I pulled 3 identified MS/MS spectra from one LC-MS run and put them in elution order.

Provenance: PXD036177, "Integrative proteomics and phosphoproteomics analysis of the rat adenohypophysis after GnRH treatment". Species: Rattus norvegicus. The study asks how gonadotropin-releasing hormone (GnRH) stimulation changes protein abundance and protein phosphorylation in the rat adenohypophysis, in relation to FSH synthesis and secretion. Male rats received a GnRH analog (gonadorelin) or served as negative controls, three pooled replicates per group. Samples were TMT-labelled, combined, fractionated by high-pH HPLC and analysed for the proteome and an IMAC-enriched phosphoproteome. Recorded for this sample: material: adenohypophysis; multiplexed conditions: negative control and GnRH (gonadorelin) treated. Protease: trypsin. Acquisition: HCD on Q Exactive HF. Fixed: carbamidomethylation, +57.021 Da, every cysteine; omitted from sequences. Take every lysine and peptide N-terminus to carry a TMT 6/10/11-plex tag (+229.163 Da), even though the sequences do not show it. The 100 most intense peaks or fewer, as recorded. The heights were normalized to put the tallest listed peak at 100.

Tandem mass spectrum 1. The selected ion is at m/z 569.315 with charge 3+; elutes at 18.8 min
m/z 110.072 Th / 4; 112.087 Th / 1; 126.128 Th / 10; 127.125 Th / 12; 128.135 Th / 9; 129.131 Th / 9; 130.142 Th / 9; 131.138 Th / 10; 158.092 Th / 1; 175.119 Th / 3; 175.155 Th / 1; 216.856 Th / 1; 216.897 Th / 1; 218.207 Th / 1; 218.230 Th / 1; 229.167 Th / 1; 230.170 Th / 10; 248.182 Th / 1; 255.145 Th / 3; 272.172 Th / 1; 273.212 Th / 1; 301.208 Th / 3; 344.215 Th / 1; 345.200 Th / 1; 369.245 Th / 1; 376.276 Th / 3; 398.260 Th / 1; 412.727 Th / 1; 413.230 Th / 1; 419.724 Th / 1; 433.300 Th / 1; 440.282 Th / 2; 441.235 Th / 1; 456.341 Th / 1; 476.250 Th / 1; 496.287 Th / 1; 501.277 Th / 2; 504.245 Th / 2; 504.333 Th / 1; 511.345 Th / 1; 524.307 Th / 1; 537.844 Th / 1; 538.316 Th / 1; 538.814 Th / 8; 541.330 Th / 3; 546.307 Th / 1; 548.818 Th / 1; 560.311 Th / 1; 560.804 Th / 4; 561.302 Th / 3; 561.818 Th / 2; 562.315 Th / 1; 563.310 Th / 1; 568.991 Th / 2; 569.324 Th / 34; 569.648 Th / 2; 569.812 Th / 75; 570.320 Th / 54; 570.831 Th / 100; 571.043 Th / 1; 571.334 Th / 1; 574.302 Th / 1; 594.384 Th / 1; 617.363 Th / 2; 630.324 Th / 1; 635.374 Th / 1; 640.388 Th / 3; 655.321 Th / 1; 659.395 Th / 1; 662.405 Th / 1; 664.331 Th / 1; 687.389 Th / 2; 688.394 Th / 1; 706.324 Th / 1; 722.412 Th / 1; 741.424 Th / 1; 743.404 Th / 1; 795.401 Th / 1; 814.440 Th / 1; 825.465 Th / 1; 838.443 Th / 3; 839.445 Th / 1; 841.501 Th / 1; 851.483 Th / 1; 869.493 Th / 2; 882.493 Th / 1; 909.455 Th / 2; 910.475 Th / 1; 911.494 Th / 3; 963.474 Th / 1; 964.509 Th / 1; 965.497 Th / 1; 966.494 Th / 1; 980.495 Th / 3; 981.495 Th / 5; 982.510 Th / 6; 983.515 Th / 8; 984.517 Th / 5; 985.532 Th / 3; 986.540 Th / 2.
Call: ENTLHGYGTQK, high
Modifications: only the fixed ones
Chemical formula: C69[13C]8H122N18[15N]2O23
Order not fixed by the main ion series: E1-T3, G8-T9
Marked peaks: tag reporter (127.125) | intact tag (230.170) | tag reporter (126.128) | tag reporter (131.138) | tag reporter (128.135) | tag reporter (129.131) | tag reporter (130.142) | imm. H (110.072) | y1 (376.276) | b4 (687.389) | y7-H2O^2 (501.277) | b6^2 (441.235) | y6 (882.493) | y4 (662.405) | b3 (574.302) | b5^2 (412.727) | y5 (825.465) | b5^2 iso1 (413.230) | a3 (546.307) | b4 iso1 (688.394) | p-H2O^3 (563.310) | a4 (659.395) | y2 (504.333)

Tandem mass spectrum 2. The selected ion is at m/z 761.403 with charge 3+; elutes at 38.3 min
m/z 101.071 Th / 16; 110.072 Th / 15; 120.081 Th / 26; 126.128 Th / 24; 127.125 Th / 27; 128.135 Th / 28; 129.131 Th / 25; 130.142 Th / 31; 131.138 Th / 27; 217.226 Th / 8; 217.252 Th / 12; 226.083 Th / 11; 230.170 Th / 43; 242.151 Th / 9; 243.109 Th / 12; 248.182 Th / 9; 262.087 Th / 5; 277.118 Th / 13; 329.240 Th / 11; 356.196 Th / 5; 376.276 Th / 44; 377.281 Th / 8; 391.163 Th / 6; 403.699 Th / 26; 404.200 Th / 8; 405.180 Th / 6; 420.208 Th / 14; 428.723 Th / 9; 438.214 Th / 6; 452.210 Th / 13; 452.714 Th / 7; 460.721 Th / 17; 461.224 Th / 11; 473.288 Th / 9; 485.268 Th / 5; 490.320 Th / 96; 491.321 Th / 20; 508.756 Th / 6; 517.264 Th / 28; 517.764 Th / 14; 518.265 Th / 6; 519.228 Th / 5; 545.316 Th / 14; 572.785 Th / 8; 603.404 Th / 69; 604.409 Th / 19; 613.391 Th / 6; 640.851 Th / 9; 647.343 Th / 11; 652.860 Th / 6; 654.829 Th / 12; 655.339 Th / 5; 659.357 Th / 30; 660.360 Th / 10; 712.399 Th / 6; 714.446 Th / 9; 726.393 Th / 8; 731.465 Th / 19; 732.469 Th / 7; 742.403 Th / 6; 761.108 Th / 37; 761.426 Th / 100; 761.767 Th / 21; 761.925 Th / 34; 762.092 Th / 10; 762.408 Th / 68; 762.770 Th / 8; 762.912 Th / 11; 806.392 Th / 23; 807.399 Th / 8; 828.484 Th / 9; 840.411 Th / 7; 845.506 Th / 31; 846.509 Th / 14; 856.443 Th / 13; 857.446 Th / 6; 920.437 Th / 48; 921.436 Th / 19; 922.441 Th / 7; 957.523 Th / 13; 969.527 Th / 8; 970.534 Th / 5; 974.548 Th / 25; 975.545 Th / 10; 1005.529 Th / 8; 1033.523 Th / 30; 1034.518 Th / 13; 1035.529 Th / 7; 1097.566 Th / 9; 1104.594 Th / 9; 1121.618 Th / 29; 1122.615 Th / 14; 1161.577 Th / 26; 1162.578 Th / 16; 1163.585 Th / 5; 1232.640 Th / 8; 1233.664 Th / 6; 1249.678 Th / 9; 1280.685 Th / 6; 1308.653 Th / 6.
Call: VSENM(ox)NLQFENQLNK, very high
Modifications: oxidation on M5
Chemical formula: C92[13C]8H162N24[15N]2O32S
Order not fixed by the main ion series: S2-E3
Marked peaks: y2 (490.320) | y3 (603.404) | b6 (920.437) | y1 (376.276) | intact tag (230.170) | tag reporter (130.142) | y5 (845.506) | b4 (659.357) | b7 (1033.523) | y7 (1121.618) | tag reporter (128.135) | tag reporter (131.138) | tag reporter (127.125) | imm. F (120.081) | b8 (1161.577) | tag reporter (129.131) | y6 (974.548) | tag reporter (126.128) | b5 (806.392) | y2 iso1 (491.321) | y3 iso1 (604.409) | b6 iso1 (921.436) | y4 (731.465) | b8 iso1 (1162.578) | imm. Q (101.071) | b3 (545.316) | y7 iso1 (1122.615) | y5 iso1 (846.509) | b7 iso1 (1034.518) | b6-CH4SO (856.443) | y6-NH3 (957.523) | int FE (277.118) | int NQ (243.109) | b1 (329.240) | b4 iso1 (660.360) | y6 iso1 (975.545) | y7-NH3 (1104.594) | y8 (1249.678) | int LQ (242.151) | y5-NH3 (828.484) | y8-NH3 (1232.640) | b5 iso1 (807.399) | y1 iso1 (377.281) | a7 (1005.529) | b7-CH4SO (969.527) | b7 iso2 (1035.529) | b6 iso2 (922.441) | y4 iso1 (732.469) | b6-CH4SO iso1 (857.446) | int QFE (405.180) | int LQFE (518.265) | int FEN (391.163) | b9 (1308.653) | b8 iso2 (1163.585) | int NM(ox) (262.087) | int NLQ (356.196) | b7-CH4SO iso1 (970.534)

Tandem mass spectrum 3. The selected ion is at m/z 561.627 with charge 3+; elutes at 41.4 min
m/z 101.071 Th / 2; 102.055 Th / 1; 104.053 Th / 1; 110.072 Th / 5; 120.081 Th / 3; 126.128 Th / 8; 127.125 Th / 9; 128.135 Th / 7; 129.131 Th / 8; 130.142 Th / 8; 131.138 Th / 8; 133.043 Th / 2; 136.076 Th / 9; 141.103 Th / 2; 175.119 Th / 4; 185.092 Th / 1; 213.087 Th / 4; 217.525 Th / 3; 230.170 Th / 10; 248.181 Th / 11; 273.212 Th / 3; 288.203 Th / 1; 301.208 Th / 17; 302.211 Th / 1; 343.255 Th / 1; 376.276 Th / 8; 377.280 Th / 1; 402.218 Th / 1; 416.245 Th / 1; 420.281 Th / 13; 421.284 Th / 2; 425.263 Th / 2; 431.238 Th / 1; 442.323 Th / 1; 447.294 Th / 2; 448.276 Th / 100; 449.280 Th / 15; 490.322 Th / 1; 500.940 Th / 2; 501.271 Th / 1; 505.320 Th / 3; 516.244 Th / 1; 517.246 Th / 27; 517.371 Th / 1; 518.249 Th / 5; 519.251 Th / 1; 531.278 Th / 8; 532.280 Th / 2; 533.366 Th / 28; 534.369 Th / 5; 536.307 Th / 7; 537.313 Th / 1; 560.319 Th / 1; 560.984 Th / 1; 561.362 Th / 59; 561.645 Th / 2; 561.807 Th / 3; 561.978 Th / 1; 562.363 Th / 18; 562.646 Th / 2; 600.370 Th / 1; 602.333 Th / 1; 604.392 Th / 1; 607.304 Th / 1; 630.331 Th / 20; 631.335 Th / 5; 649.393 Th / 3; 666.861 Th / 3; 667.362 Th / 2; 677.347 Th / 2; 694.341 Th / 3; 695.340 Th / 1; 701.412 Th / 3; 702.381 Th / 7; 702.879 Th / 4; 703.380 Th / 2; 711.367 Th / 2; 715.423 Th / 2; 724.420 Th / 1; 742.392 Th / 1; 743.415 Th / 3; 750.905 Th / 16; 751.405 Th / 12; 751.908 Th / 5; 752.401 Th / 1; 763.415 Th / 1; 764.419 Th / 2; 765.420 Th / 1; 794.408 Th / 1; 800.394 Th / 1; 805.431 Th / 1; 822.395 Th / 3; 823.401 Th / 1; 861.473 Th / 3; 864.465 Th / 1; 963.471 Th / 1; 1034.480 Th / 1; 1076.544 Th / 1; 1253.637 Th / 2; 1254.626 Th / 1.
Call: WDYQPDICK, high
Modifications: only the fixed ones
Chemical formula: C71[13C]8H117N15[15N]2O21S
Order not fixed by the main ion series: none
Marked peaks: intact tag (230.170) | tag reporter (127.125) | imm. Y (136.076) | tag reporter (131.138) | tag reporter (126.128) | tag reporter (130.142) | tag reporter (129.131) | b2 (531.278) | y1 (376.276) | y2 (536.307) | tag reporter (128.135) | b3 (694.341) | b4 (822.395) | y3 (649.393) | y5 (861.473) | imm. Q (101.071) | y4 (764.419) | imm. C(cam) (133.043) | b2 iso1 (532.280) | y5^2 (431.238) | b6 (1034.480) | a4 (794.408) | y2 iso1 (537.313) | b4 iso1 (823.401) | b3 iso1 (695.340) | b1 (416.245) | y4 iso1 (765.420) | y1 iso1 (377.280)